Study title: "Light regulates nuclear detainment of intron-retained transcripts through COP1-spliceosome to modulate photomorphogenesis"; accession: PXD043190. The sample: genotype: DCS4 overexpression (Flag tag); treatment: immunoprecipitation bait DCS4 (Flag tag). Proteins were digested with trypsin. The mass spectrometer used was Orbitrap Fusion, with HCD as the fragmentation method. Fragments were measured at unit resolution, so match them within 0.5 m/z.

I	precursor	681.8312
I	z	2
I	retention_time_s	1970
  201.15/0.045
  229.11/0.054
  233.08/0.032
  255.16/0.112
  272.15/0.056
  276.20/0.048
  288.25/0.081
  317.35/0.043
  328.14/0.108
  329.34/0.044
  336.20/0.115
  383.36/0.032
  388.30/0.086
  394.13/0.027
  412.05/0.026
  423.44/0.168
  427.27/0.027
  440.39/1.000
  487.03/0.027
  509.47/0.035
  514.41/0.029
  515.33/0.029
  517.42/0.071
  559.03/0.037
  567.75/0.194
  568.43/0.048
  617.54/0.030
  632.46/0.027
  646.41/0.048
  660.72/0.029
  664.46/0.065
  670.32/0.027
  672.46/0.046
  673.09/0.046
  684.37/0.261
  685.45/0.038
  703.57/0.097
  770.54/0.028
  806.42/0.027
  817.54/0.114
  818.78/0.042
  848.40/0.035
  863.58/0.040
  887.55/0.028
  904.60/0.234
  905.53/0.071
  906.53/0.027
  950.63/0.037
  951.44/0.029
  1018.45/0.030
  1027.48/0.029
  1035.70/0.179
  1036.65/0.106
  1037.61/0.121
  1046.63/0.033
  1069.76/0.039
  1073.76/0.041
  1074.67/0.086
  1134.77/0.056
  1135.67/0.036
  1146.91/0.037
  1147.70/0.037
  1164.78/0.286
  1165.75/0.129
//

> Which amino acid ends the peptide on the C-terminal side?
Lysine (K).

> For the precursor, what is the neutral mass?
A neutral mass of 1361.648 Da follows from (m/z − 1.00728) × 2.

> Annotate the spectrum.
- 317.35: y3+
- 328.14: b3+
- 388.30: y4+
- 517.42: y5+
- 646.41: y6+
- 703.57: y7+
- 817.54: y8+
- 887.55: y9-NH3+
- 904.60: y9+
- 905.53: y9+ iso1
- 1035.70: y10+
- 1036.65: y10+ iso1
- 1046.63: b10+
- 1147.70: y11-NH3+
- 1164.78: y11+
- 1165.75: y11+ iso1

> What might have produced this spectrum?
VVEMSNGEEAGIK
Certainty: 0.99

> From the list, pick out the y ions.
y3, y4, y5, y6, y7, y8, y9, y10 and y11.

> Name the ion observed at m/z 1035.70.
The ion y10+ gives the peak at m/z 1035.70; it corresponds to the last 10 residues (MSNGEEAGIK), charge 1+.

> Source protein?
Peptide chain release factor PrfB1, chloroplastic (PRFB1, Q9LVY0), residues 244 to 256 (other genes whose proteins hold it: 4).

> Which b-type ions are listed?
b3 and b10.